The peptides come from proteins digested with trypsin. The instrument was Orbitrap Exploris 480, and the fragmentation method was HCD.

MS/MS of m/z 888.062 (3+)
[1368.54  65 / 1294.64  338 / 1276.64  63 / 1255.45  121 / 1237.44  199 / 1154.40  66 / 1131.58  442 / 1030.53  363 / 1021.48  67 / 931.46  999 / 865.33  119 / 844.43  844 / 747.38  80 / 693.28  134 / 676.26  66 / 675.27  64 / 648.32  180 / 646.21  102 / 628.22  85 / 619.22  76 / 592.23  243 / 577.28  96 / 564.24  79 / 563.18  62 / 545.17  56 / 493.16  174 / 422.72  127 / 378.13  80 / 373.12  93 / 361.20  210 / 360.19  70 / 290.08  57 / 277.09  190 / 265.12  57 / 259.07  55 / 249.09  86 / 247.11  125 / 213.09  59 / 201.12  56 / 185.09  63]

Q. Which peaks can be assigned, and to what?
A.
  361.20 y2 +WR
  577.28 y4 +SE
  648.32 y5 +A
  747.38 y6 +V
  844.43 y7 +P
  422.72 y7²⁺
  931.46 y8 +S
  1030.53 y9 +V
  1131.58 y10 +T
  1294.64 y11 +Y
  277.09 b2 +M(+15.99)E
  378.13 b3 +T
  493.16 b4 +D
  592.23 b5 +V
  693.28 b6 +T
  865.33 b8 +GD
  1154.40 b10 +C(+57.02)E
  1255.45 b11 +T
  1368.54 b12 +L
  1276.64 y11-H2O
  213.09 b2-CH4SO
  259.07 b2-H2O
  675.27 b6-H2O
  1237.44 b11-H2O
  249.09 a2
  564.24 a5
  185.09 SP internal
  201.12 VT internal
  247.11 YT-H2O internal
  265.12 YT internal
  290.08 C(+57.02)E internal

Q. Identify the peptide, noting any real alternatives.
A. M(+15.99)ETDVTGDC(+57.02)ETLYTVSPVASEWR
Confidence in the match: 99%

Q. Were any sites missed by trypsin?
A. No site was missed.

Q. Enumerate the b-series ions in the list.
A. b2, b3, b4, b5, b6, b8, b10, b11 and b12.